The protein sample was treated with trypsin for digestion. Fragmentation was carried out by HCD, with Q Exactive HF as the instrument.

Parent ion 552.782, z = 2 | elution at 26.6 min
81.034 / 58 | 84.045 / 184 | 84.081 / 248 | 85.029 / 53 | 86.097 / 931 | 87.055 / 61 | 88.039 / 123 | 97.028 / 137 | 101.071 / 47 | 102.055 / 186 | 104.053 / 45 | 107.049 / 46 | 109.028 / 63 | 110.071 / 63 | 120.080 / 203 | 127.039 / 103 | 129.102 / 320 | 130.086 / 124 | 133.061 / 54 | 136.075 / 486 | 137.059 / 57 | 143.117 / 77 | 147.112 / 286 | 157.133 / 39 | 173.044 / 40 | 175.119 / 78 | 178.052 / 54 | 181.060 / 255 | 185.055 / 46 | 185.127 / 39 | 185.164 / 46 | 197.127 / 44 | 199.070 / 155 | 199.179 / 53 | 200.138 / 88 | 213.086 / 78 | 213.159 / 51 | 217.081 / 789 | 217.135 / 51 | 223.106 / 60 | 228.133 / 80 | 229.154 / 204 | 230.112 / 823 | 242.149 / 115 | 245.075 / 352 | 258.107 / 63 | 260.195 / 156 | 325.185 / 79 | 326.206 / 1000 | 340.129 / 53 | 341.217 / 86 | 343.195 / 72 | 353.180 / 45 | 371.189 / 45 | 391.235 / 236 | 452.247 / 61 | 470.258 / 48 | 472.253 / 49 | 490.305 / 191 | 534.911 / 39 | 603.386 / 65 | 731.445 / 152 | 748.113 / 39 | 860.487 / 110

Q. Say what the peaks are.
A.
147.112  y1
260.195  y2
391.235  y3
490.305  y4
603.386  y5
731.445  y7
860.487  y8
245.075  b2
129.102  y1-H2O
130.086  y1-NH3
88.039  a1
217.081  a2
242.149  GAI internal
258.107  EGA internal
341.217  GAIV internal
371.189  EGAI internal
84.045  immonium E-H2O
84.081  immonium K-NH3
86.097  immonium L/I
102.055  immonium E
104.053  immonium M

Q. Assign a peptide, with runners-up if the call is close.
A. DEEGAIVMLK 99%

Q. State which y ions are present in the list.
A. y1, y2, y3, y4, y5, y7 and y8.

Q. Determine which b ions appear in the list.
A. b2.